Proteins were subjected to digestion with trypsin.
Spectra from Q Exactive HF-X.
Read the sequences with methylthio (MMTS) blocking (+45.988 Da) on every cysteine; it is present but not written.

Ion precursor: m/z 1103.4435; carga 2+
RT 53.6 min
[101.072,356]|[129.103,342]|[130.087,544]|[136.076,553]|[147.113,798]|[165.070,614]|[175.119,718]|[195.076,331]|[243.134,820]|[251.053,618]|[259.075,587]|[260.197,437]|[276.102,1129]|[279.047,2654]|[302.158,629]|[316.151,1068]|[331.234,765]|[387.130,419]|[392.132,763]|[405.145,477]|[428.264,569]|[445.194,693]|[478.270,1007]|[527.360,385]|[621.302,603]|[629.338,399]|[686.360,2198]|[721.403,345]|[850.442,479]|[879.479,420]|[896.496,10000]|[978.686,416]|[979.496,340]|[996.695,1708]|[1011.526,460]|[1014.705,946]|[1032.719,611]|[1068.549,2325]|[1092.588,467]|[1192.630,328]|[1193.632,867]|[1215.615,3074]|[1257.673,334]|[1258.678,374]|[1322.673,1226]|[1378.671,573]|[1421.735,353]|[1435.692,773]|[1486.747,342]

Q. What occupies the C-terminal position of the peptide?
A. R (arginine).

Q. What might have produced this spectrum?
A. CELCDDGYFGDPLGSNGPVR
Conf.: 99%

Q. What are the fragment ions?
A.
ion	m/z
immonium Y	136.076
y1	175.119
internal EL	243.134
a2	251.053
b2	279.047
b3	392.132
y4	428.264
y6	629.338
y7	686.360
y9	896.496
y10	1011.526
y11	1068.549
y12	1215.615
y13	1378.671
y14	1435.692
Probably mixed in: SDLEM[Oxidation]QYETLQEELM[Oxidation]ALK [z=2] - y1 147.113, y2 260.197, b3 316.151, y3 331.234, b4 445.194, y4 478.270